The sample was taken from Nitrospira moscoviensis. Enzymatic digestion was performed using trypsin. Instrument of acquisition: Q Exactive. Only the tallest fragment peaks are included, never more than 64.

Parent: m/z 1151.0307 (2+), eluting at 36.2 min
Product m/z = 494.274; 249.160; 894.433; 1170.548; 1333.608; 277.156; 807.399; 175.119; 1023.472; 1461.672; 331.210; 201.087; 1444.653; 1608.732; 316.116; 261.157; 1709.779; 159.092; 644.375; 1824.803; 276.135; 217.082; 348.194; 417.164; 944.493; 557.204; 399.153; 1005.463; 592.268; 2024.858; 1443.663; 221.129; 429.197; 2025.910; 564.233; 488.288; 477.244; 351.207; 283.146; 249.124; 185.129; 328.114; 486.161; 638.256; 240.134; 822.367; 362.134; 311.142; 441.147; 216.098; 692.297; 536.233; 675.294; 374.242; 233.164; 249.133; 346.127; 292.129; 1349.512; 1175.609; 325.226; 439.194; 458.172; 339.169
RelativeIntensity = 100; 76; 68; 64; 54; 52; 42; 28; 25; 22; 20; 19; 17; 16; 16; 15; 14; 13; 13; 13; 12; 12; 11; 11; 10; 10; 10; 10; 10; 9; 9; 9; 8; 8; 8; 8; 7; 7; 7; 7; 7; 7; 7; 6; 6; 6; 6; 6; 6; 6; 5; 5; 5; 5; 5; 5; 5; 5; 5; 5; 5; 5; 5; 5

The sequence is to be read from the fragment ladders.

At charge 2+, a precursor m/z of 1151.0307 gives a neutral mass of 2300.047 Da.

y ladder from the C-terminus, baseline water + proton = 19.018:
y1 175.119: +156.101 = R
y? 331.210: +156.091 = a gap that could be R, or G + V
y? 494.274: +163.064 = Y
y? 807.399: +313.125 = residues not identified by this step
y? 894.433: +87.034 = S
y? 1023.472: +129.039 = E
y? 1170.548: +147.076 = F
y? 1333.608: +163.060 = Y
y? 1461.672: +128.064 = Q
y? 1608.732: +147.060 = F
y? 1709.779: +101.047 = T
y? 1824.803: +115.024 = D
Mass difference, last y ion to MH+: 476.25 = residues not identified by this step

b-ion series, N-terminus onward, starting at 1.007 (a proton):
b2 277.156: +276.149 = a gap that could be L/I + Y
b3 348.194: +71.038 = A
b4 477.244: +129.050 = E
b5 592.268: +115.024 = D

Putting the steps together: [gap 276.149]AEDTFQYFES[gap 313.125]Y[gap 156.091]R. This is not a full sequence.

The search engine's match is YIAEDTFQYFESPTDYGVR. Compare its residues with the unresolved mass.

276.149 = YI (calculated 276.147)
313.125 = PTD (calculated 313.127)
156.091 = GV (calculated 156.090)
Calculated mass 2300.027 Da; observed 2300.047 Da.

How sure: high
Fragment assignments: y4 (494.274); a2 (249.160); y8 (894.433); y10 (1170.548); y11 (1333.608); b2 (277.156); y7 (807.399); y1 (175.119); y9 (1023.472); y12 (1461.672); y3 (331.210); internal AE (201.087); y12-17 (1444.653); y13 (1608.732); internal AED (316.116); y14 (1709.779); y15 (1824.803); internal FQ (276.135); internal DT (217.082); b3 (348.194); internal AEDT (417.164); y9-18 (1005.463); b5 (592.268); y17 (2024.858); y12-18 (1443.663); internal TF-28 (221.129); internal IAED (429.197); b4 (477.244); internal YF-28 (283.146); internal TF (249.124); internal IA (185.129); internal EDT-18 (328.114); b7-18 (822.367); internal YF (311.142); b6-18 (675.294); internal EDT (346.127); internal QY (292.129)
Likely interfering peptide: YDQTSHSGYYFIDSEEGVWNMGQDGVNLGGK/3 at m/z 1151.84, with y3 (261.157); y4 (374.242); y5 (488.288); y7 (644.375)